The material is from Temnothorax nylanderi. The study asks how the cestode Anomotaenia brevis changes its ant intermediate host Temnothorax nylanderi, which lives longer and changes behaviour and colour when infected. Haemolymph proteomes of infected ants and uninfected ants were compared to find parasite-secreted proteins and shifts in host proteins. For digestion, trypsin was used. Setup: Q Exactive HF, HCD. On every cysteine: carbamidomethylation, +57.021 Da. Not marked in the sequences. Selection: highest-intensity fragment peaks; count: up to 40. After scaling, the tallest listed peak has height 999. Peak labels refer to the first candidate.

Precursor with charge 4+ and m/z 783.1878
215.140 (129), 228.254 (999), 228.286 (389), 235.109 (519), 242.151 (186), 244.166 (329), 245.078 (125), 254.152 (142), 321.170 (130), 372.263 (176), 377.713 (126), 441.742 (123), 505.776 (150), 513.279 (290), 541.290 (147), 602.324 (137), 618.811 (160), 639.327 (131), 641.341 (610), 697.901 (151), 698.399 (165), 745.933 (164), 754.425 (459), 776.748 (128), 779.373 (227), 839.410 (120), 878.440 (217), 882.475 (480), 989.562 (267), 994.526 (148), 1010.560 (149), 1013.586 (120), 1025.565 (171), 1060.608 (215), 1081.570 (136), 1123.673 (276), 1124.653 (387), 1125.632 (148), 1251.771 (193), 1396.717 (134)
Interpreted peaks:
y2 244.17
y3 372.26
y10 1123.67
y11 1251.77
y17++ 989.56
y19++ 1060.61
y20++ 1124.65
b4 513.28
b5 641.34
b5++ 321.17
b6 754.43
b6++ 377.71
b7 882.48
b7++ 441.74
b8++ 505.78
b9 1081.57
b9++ 541.29
y13-NH3++ 745.93
LQ internal 242.15
DE internal 245.08
Best candidate: DRLQQLQQAADELIQQKPDLAEIIKPK - 90%
Modified residues: none | Error: +0.9 ppm | Residues the ladder does not order: D1-Q4, D11-Q16, P18-I24, P26-K27